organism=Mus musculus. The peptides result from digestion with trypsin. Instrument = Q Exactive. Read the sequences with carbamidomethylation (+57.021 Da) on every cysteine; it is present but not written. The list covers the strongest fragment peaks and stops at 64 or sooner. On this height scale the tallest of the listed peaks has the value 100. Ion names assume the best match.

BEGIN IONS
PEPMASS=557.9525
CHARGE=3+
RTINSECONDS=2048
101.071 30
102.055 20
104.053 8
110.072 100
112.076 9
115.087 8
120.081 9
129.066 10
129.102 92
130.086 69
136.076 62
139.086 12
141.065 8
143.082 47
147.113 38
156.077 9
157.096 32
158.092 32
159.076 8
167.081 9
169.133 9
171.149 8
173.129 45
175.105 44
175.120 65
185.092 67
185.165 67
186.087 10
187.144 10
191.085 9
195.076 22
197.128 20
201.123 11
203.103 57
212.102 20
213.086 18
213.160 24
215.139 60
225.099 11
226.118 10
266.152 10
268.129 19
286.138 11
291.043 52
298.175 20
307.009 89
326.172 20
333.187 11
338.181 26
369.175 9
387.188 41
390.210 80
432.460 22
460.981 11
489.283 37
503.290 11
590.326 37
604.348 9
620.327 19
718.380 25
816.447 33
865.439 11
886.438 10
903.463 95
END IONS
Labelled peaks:
175.120	y1+
333.187	y3+
390.210	y4+
489.283	y5+
590.326	y6+
865.439	y9+
203.103	b2+
158.092	y1-NH3+
185.092	b2-H2O+
298.175	b3-H2O+
175.105	a2+
Interpretation: TTITTTTSSSTTVGSAR (prob. 0.90)
Chemical formula: C66H118N20O30 | Calculated mass: 1670.8323 Da | Bonds covered: 7 of 16 | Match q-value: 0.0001 | Protein's organism: Mus musculus | Measured neutral mass: 1670.836 Da